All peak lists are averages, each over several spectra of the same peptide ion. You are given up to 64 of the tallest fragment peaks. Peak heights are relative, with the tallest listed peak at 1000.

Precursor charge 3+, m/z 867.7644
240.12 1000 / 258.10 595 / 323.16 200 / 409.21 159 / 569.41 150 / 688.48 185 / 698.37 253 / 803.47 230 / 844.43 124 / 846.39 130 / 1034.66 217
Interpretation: EQMIDTYLNTLATVLGSM(ox)EEAKK (confidence 0.35) / EQM(ox)IDTYLNTLATVLGSMEEAKK (confidence 0.20)
Positional isomers that this scan does not fully resolve.
Explained peaks (top candidate): 240.12 -> b2-H2O; 258.10 -> b2; 688.48 -> b12-H2O^2+ or y13-NH3^2+

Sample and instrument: The sample was prepared from Zea mays. The spectra were recorded with HCD fragmentation. Expect fragment mass errors of up to 0.5 m/z.